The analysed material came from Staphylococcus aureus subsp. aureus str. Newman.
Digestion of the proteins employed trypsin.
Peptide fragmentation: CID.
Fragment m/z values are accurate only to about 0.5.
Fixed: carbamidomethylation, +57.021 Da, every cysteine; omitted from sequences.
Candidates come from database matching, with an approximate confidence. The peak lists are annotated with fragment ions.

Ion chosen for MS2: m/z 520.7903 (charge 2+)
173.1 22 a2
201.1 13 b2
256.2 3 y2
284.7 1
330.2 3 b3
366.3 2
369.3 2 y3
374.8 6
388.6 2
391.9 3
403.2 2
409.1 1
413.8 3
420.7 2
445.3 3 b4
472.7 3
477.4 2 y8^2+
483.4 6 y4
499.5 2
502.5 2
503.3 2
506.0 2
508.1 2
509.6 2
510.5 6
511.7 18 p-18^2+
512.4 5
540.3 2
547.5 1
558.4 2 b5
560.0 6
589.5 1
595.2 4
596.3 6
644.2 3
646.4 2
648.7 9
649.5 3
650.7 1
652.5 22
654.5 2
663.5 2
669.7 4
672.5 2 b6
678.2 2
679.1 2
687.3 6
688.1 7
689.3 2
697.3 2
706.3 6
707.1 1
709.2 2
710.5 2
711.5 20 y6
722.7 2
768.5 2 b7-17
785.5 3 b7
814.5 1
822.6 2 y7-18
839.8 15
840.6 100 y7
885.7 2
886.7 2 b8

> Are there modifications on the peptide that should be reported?
Yes, record a heavy SILAC label on K9.

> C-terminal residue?
Lysine, symbol K.

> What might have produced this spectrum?
SIEDLNITK(+8.01) (near certain)

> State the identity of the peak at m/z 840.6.
The peak at m/z 840.6 is y7: the last 7 residues (EDLNITK), charge 1+.

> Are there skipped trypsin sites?
Zero.